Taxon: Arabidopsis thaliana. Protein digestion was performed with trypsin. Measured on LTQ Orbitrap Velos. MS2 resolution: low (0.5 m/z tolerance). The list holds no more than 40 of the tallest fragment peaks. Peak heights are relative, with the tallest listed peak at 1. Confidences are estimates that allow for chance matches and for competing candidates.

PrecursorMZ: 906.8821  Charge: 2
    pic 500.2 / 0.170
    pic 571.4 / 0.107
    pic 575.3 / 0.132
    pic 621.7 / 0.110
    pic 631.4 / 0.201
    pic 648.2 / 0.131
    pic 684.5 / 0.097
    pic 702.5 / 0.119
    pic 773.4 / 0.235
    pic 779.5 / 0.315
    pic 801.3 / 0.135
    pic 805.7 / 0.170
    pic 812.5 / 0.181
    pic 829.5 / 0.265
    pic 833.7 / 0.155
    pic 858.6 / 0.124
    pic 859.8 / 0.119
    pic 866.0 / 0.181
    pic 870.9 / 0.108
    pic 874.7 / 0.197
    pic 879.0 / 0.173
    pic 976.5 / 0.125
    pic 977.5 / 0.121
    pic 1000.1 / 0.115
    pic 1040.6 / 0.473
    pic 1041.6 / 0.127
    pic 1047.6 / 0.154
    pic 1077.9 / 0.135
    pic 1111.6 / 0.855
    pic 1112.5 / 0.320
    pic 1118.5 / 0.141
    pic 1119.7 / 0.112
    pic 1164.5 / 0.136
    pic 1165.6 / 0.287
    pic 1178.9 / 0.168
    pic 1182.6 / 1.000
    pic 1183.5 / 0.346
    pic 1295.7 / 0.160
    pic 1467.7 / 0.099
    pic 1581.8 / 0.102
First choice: AMDEAIAAM(ox)NGM(ox)DLDGR 0.99
Theoretical neutral mass: 1811.7488 Da
Precursor error: +0.5 ppm
Cleavages seen: 7 of 16
Residues whose order the peaks leave open: A1-A5, M9-N10, G11-M12, D13-D15, G16-R17
Peak identities:
575.3,y5
779.5,y7
1040.6,y9
1111.6,y10
1182.6,y11
1295.7,y12
631.4,b6
702.5,b7
773.4,b8
1581.8,b15
1164.5,y11-H2O
1165.6,y11-NH3
684.5,b7-H2O
1041.6,y9 iso1
1112.5,y10 iso1
1183.5,y11 iso1